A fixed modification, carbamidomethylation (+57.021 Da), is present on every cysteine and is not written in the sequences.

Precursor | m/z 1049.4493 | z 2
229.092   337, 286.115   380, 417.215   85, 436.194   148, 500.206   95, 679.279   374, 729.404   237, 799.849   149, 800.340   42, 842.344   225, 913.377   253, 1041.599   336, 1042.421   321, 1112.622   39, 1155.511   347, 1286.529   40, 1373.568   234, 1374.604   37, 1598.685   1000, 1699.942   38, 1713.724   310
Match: NNGVDPQSMIEAYGADTCR (99%)
Molecular formula: C84H132N26O33S2
Mass error: -2.4 ppm
Share of listed intensity explained: 84%
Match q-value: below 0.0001
Order taken from the database: P6-Q7, G14-D16, T17-R19
Fragment annotation:
b2	229.09
b3	286.12
y3	436.19
b5	500.21
y6	679.28
y14++	799.85
y7	842.34
y8	913.38
y9	1042.42
y10	1155.51
y11	1286.53
y12	1373.57
y14	1598.69
y15	1713.72

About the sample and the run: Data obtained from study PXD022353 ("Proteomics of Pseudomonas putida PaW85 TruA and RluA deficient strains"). Biological source: Pseudomonas putida KT2440. Sample details: strain: PaW85 (KT2440 isogenic); material: whole cells; genotype: wild type; medium: M9 glucose + casamino acids; time: mid-log phase. enzyme=trypsin. Note that the instrument was LTQ Orbitrap XL.